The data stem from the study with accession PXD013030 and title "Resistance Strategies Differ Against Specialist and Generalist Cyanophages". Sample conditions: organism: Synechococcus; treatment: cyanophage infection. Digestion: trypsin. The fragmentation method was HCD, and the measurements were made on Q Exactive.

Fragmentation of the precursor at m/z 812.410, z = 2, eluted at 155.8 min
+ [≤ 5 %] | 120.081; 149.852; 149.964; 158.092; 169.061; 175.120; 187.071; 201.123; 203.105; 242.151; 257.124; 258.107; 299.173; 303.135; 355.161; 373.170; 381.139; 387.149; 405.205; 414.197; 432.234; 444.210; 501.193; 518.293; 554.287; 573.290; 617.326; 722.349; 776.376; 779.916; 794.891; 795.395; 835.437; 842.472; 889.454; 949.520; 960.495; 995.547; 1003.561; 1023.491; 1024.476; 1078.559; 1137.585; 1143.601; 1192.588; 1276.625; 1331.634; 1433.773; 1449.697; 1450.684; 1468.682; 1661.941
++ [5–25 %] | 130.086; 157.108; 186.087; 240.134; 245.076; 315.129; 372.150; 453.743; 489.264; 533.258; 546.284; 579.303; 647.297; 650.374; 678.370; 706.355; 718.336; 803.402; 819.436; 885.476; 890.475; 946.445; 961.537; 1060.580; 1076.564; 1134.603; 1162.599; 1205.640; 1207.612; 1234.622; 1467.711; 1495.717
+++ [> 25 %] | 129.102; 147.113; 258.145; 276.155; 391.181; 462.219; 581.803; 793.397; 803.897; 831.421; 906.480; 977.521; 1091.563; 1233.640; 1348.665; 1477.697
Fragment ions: y1 +K 147.11; y2 +E 276.16; y3 +D 391.18; y4 +A 462.22; y5 +A 533.26; y6 +N 647.30; y7 +A 718.34; y8 +L 831.42; y9 +D 946.45; y11 +FV 1192.59; y14 +GFA 1467.71; b4 432.23; b5 +F 579.30; b6 +V 678.37; b7 +D 793.40; b8 +L 906.48; b8++ 453.74; b9 +A 977.52; b9++ 489.26; b10 +N 1091.56; b10++ 546.28; b11 +A 1162.60; b11++ 581.80; b12 +A 1233.64; b12++ 617.33; b13 +D 1348.67; b14 +E 1477.70; y1-H2O 129.10; y1-NH3 130.09; y2-H2O 258.15; y3-H2O 373.17; y4-H2O 444.21; y14-H2O 1449.70; y14-NH3 1450.68; b7-NH3 776.38; b8-NH3 889.45; b9-NH3 960.50; b11-NH3++ 573.29; b13-NH3 1331.63; a6 650.37; a9 949.52; a11 1134.60; a12 1205.64; prec-H2O++ 803.40; prec-NH3++ 803.90; int(AD) 187.07; int(DE) 245.08; int(ANA) 257.12; int(AAD) 258.11; int(LAN) 299.17; int(NAAD) 372.15; int(AADE) 387.15; int(DLAN) 414.20; immonium F 120.08
Peptide candidates:
1. RGFAFVDLANAADEK, probability 99%
PTMs: none | Elemental formula: C72H110N20O23 | Calculated mass: 1622.8053 Da | Explained intensity: 82% | Measured neutral mass: 1622.805 Da
Probable second peptide in the scan: ANETM(+15.99)GIALGMIETR, 2+, precursor 811.90. Ions: y1 175.12; b2 186.09; b3 315.13; y4 518.29; y6 706.36; y7 819.44; y8 890.48; y9 1003.56; y10 1060.58; y11 1207.61